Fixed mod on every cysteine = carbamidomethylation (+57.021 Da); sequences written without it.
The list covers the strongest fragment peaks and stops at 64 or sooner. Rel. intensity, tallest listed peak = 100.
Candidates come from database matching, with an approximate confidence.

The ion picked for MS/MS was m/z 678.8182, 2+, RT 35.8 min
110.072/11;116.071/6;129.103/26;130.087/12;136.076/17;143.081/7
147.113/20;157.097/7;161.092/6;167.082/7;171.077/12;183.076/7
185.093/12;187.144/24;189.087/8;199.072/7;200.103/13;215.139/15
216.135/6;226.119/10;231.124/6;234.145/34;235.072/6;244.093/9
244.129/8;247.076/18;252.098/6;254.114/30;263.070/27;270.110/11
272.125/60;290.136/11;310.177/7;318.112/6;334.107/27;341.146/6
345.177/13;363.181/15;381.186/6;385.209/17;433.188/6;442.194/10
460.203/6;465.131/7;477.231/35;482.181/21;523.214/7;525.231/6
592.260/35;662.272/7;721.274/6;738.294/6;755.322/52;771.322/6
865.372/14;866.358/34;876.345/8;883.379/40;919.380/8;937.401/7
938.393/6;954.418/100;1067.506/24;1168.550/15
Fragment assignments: 129.103 y1-H2O | 130.087 y1-NH3 | 136.076 Y immonium | 147.113 y1 | 161.092 a2 | 171.077 b2-H2O | 187.144 int TL-CO | 189.087 b2 | 200.103 int AQ | 215.139 int TL | 216.135 y2-H2O | 234.145 y2 | 244.093 int NE | 272.125 b3-H2O | 290.136 b3 | 345.177 y3-H2O | 385.209 b4-H2O | 433.188 y7-H2O++ | 442.194 y7++ | 460.203 y4-NH3 | 477.231 y4 | 592.260 y5 | 738.294 y6-NH3 | 755.322 y6 | 865.372 y7-H2O | 866.358 y7-NH3 | 883.379 y7 | 954.418 y8 | 1067.506 y9 | 1168.550 y10
Potential peptides:
- STTLAQYDNESK 99%
Mods: none; Elemental formula: C56H89N15O24; Error: +1.0 ppm; Share of listed intensity explained: 66%; Neutral mass: 1355.622 Da; Order not shown by the fragments: S1-T2, N9-E10

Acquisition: Taxonomy: Homo sapiens. MS/MS fragmentation: HCD.